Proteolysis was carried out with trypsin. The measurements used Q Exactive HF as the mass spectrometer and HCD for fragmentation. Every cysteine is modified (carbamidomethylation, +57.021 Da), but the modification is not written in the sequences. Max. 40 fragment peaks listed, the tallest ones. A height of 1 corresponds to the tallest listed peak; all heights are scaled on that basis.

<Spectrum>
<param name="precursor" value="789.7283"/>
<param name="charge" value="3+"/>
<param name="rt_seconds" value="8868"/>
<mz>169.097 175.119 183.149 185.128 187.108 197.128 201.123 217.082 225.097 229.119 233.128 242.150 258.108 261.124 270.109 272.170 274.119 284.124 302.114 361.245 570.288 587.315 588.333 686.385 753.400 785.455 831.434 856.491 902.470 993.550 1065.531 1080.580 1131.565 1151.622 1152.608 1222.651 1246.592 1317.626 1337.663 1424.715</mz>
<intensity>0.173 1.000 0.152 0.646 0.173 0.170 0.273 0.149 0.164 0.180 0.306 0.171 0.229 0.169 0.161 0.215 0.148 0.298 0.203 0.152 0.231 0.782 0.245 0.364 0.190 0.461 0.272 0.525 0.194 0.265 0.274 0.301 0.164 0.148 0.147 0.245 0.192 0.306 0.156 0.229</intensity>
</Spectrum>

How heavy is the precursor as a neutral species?
From (m/z − 1.00728) × 3 we get 2366.163 Da.

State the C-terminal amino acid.
Arginine [R].

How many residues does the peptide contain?
23 residues in total.

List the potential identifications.
IATDWAADVSDAASHAVVPLSDR 99%

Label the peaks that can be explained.
169.097 (internal VS-H2O), 175.119 (y1), 185.128 (b2), 187.108 (internal VS), 197.128 (internal VP), 201.123 (internal LS), 217.082 (internal TD), 225.097 (internal SH), 258.108 (internal AAD), 274.119 (internal DW-CO), 302.114 (internal DW), 570.288 (y5-NH3), 587.315 (y5), 686.385 (y6), 785.455 (y7), 856.491 (y8), 993.550 (y9), 1080.580 (y10), 1151.622 (y11), 1222.651 (y12), 1424.715 (y14)